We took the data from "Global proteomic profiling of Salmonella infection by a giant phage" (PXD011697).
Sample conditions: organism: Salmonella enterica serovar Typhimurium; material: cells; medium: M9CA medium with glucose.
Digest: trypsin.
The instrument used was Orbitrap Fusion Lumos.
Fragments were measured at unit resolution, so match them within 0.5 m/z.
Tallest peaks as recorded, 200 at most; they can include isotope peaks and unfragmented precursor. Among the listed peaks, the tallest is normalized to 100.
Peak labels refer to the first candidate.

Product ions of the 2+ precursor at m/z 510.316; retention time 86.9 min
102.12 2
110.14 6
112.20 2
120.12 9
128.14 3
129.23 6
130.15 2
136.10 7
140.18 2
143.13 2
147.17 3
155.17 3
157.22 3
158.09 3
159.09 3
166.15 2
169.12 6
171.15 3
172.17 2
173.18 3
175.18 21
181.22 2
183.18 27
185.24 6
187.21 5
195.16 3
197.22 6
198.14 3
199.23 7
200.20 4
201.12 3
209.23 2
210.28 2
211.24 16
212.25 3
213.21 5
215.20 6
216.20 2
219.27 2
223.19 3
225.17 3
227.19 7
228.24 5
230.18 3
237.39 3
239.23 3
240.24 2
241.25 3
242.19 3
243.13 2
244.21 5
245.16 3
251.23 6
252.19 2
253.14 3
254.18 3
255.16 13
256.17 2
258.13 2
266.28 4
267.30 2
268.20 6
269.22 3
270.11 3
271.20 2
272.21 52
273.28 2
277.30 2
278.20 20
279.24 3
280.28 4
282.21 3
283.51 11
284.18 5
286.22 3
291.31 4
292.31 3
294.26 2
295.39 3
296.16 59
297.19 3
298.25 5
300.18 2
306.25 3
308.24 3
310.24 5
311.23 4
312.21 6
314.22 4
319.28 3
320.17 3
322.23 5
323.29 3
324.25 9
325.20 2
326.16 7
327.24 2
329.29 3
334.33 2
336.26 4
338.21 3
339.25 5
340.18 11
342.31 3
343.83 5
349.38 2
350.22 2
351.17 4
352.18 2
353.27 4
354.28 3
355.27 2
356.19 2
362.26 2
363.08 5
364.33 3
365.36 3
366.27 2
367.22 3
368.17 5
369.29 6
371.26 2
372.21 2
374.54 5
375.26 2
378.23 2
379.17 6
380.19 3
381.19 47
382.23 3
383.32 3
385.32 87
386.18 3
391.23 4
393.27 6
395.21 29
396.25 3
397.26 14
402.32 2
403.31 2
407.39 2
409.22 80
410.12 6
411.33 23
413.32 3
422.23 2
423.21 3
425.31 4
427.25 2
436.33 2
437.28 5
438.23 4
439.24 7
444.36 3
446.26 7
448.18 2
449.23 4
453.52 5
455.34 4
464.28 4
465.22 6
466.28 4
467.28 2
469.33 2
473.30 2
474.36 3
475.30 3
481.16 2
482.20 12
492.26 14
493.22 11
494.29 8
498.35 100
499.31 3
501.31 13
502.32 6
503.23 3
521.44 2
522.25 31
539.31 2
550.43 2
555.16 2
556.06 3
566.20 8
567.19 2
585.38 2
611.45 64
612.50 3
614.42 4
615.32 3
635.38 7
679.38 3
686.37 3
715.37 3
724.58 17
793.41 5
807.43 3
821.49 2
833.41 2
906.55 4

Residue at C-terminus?
Residue: arginine (R).

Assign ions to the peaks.
175.18 -> y1 +R, 272.21 -> y2 +P, 385.32 -> y3 +I, 498.35 -> y4 +L, 611.45 -> y5 +L, 724.58 -> y6 +L, 411.33 -> y7^2 +P, 296.16 -> b3 +[Gln->pyro-Glu]-QSP, 409.22 -> b4 +L, 522.25 -> b5 +L, 635.38 -> b6 +L, 255.16 -> y2-NH3, 278.20 -> b3-H2O, 391.23 -> b4-H2O, 171.15 -> a2, 268.20 -> a3, 501.31 -> precursor-H2O^2, 386.18 -> y3 iso1, 410.12 -> b4 iso1, 499.31 -> y4 iso1, 612.50 -> y5 iso1

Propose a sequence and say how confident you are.
[Gln->pyro-Glu]-QSPLLLIPR
ID confidence: 0.99